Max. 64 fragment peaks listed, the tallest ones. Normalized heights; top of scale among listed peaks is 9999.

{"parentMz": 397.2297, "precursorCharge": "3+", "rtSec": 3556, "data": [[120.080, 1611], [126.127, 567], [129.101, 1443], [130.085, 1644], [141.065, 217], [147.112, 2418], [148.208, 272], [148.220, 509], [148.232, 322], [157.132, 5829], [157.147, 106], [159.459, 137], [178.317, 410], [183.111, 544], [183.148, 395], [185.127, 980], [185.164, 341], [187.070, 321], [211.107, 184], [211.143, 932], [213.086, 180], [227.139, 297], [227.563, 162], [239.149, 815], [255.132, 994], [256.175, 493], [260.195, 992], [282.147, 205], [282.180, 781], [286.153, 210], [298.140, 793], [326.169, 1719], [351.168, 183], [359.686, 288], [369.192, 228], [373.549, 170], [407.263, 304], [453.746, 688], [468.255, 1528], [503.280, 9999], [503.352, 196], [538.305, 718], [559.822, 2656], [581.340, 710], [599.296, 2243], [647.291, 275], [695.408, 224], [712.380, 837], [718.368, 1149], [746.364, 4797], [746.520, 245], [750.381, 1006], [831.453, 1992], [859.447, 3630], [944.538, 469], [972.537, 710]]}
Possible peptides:
* ALVRPDMFIK (confident, 99%)
Monoisotopic mass: 1188.6689 Da
Precursor error: -1.4 ppm
Neutral mass: 1188.667 Da
Order not shown by the fragments: P5-D6
Explained peaks: 120.080 is imm. F, 129.101 is y1-H2O+, 130.085 is y1-NH3+, 147.112 is y1+, 157.132 is a2+, 185.127 is b2+, 213.086 is internal PD, 256.175 is internal VR, 260.195 is y2+, 373.549 is y9+++, 407.263 is y3+, 453.746 is y7++, 468.255 is internal VRPD, 503.280 is y8++, 538.305 is y4+, 559.822 is y9++, 750.381 is y6+

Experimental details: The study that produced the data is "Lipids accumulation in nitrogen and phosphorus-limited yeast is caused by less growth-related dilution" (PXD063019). Species in the dataset: Yarrowia lipolytica and Rhodotorula toruloides. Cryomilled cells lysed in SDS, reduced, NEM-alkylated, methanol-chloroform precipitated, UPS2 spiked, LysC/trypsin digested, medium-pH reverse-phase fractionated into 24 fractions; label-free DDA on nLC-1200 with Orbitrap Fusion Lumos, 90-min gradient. Sample conditions: strain: IFO0880; material: cells; method: label-free data-dependent acquisition, Orbitrap Fusion Lumos. Proteins were cut into peptides with trypsin. Which fragmentation method? HCD.